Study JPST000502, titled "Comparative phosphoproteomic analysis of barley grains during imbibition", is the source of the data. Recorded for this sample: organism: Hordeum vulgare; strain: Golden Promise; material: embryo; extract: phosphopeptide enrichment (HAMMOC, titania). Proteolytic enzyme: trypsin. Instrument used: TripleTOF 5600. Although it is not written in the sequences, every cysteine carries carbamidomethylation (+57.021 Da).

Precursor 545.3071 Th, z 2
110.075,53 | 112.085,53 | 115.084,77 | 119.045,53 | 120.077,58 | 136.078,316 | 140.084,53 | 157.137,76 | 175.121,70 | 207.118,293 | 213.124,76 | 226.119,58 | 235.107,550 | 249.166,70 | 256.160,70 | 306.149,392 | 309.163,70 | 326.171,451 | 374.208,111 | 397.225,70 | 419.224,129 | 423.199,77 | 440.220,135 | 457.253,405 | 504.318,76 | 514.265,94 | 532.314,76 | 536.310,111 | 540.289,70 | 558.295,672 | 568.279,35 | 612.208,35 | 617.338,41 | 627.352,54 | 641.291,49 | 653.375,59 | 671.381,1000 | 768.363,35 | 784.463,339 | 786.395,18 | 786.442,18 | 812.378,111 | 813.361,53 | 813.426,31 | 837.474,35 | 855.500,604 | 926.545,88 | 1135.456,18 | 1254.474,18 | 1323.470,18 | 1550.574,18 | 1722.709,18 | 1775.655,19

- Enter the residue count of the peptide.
  Residues: 10.

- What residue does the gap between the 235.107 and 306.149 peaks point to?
  The separation is 71.042, consistent with alanine (A) at residue mass 71.037.

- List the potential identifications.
  1. YAALLTPQGR (near certain)

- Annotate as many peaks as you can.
  imm(R-NH3) = 112.085; imm(Y) = 136.078; y1 = 175.121; int(PQ) = 226.119; b2 = 235.107; b3 = 306.149; b4 = 419.224; y4-NH3 = 440.220; y4 = 457.253; a5 = 504.318; b5 = 532.314; parent-H2O(2+) = 536.310; y5-H2O = 540.289; y5 = 558.295; y6-H2O = 653.375; y6 = 671.381; y7 = 784.463; y8 = 855.500; y9 = 926.545

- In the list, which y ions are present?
  y1, y4, y5, y6, y7, y8 and y9.